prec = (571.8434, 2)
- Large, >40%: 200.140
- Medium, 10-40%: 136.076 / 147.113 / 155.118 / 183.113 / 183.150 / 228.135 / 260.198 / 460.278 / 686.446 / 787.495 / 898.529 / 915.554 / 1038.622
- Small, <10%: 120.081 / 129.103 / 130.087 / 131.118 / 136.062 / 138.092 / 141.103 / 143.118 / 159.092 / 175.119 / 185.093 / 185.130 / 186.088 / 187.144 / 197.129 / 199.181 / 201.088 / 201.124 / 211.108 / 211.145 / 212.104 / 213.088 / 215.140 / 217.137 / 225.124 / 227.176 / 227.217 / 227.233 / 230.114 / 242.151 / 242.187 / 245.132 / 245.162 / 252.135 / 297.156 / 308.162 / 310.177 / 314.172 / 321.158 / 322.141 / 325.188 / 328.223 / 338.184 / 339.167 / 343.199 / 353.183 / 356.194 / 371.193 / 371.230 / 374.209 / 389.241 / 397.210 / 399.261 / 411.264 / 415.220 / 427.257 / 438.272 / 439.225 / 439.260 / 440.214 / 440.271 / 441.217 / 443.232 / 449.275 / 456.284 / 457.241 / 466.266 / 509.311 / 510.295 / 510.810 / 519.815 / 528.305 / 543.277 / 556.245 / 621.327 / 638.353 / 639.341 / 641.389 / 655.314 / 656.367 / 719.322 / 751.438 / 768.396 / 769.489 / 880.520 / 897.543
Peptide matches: {"NLQTLIAELK": "99%"}
Mods: none
Elemental formula: C51H91N13O16
Error: +1.4 ppm
Explained intensity: 65%
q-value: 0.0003
Protein match: Myosin-11 isoform X1 (myh11b, A0A8M6Z539)
Location: 1090-1099
Taxon: Danio rerio
Fragment ions:
- y1-H2O, 129.103
- y1-NH3, 130.087
- y1, 147.113
- internal-IA, 185.130
- internal-TL-CO, 187.144
- internal-TL-H2O, 197.129
- internal-LI-CO, 199.181
- a2, 200.140
- internal-AE, 201.088
- b2-NH3, 211.108
- internal-QT-H2O, 212.104
- internal-TL, 215.140
- internal-LI, 227.176
- b2, 228.135
- internal-QT, 230.114
- internal-LQ, 242.151
- y2-H2O, 242.187
- y2, 260.198
- internal-IAE, 314.172
- internal-TLI, 328.223
- b3-H2O, 338.184
- b3-NH3, 339.167
- internal-LQT, 343.199
- b3, 356.194
- y3-H2O, 371.230
- y3, 389.241
- internal-TLIA, 399.261
- internal-LIAE, 427.257
- b4-NH3, 440.214
- y8-H2O^2, 449.275
- internal-LQTL, 456.284
- b4, 457.241
- y4, 460.278
- y6, 686.446
- y7-H2O, 769.489
- y7, 787.495
- y8-H2O, 897.543
- y8-NH3, 898.529
- y8, 915.554
Probable second peptide in the scan: NLPIYSEEIVDMYK (3+), giving y2 310.177, b3 325.188, b4 438.272, y3 441.217, y4 556.245, y5 655.314, y6 768.396

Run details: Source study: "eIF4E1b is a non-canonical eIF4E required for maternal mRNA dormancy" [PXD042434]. Organism: Danio rerio. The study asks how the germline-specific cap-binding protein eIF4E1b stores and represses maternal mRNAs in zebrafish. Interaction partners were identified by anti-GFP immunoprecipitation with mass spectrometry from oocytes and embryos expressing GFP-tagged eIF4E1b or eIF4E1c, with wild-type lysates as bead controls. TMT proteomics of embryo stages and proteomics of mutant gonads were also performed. Digestion was done with trypsin. The fragments were produced by HCD.